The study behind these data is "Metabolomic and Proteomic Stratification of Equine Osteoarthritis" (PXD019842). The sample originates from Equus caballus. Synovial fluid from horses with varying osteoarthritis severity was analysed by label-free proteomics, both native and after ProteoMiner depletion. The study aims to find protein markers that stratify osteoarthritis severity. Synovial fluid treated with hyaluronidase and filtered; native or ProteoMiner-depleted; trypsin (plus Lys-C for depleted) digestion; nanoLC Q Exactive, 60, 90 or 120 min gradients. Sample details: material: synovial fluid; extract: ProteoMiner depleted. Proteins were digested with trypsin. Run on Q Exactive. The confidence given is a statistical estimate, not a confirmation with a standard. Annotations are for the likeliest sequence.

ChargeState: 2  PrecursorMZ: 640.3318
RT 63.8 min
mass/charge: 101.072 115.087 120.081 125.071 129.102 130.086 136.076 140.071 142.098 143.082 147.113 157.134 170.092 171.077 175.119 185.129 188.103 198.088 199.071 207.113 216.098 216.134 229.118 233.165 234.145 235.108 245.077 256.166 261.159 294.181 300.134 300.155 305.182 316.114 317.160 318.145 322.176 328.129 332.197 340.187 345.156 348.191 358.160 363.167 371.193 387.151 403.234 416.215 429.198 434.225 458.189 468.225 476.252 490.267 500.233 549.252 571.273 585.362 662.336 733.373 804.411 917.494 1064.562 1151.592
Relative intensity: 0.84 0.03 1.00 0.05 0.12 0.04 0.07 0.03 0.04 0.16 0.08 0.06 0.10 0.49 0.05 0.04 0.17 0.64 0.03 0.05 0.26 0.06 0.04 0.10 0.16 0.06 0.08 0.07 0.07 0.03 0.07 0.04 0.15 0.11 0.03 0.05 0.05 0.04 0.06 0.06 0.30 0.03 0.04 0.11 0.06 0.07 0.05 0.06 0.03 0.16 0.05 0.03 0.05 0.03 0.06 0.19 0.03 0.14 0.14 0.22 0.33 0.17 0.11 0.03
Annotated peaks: 147.113 = y1; 234.145 = y2; 305.182 = y3; 434.225 = y4; 549.252 = y5; 662.336 = y6; 733.373 = y7; 804.411 = y8; 917.494 = y9; 1064.562 = y10; 1151.592 = y11; 216.098 = b2; 363.167 = b3; 476.252 = b4; 129.102 = y1-H2O; 130.086 = y1-NH3; 216.134 = y2-H2O; 416.215 = y4-H2O; 198.088 = b2-H2O; 345.156 = b3-H2O; 101.072 = a1; 188.103 = a2; 115.087 = int. AA-CO; 143.082 = int. AA; 157.134 = int. LA-CO; 185.129 = int. LA; 207.113 = int. SF-CO; 229.118 = int. ID; 233.165 = int. FL-CO; 235.108 = int. SF; 245.077 = int. DE; 256.166 = int. LAA; 261.159 = int. FL; 300.155 = int. AID; 316.114 = int. DEA; 332.197 = int. FLA; 348.191 = int. SFL; 358.160 = int. IDE; 371.193 = int. AAID; 403.234 = int. FLAA; 429.198 = int. AIDE; 120.081 = imm. F
Candidate peptides:
- (+57.02)-ASFLAAIDEASK (high)
Modified residues: carbamidomethylation on the N-terminus
Formula: C56H90N14O20
Precursor mass error: +2.7 ppm
Intensity explained: 81%
Species: Equus caballus
Observed mass: 1278.649 Da
Stretches of unproven order: none